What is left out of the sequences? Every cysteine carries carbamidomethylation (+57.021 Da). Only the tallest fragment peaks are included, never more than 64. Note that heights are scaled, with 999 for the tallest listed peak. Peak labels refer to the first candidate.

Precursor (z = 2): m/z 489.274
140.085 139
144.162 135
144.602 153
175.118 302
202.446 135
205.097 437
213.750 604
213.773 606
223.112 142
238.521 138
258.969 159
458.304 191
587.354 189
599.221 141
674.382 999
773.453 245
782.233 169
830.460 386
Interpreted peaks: y1 +R 175.118, y4 +AVL 458.304, y5 +E 587.354, y6 +S 674.382, y7 +V 773.453, y8 +G 830.460, b2 +FG 205.097
Candidate peptides:
* FGVSEAVLR - 99%
Molecular formula: C44H72N12O13
Calculated mass: 976.5342 Da
Backbone bonds with an ion: 6 of 8
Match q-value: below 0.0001
From protein: Beta-hexosaminidase LpqI (lpqI, L7N6B0)
Location: 323-331
Residues the ladder does not order: A6-L8

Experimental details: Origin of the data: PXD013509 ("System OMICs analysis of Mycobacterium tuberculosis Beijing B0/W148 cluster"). The sample originates from Mycobacterium tuberculosis. Cells grown statically in Middlebrook 7H9 with OADC, bead-beating lysis, SDS/DTT, 1D SDS-PAGE, in-gel trypsin digestion (fractionated or total load), C18 cleanup; nano-LC C18 with Q Exactive HF, data-dependent top-25 HCD. Protease used: trypsin.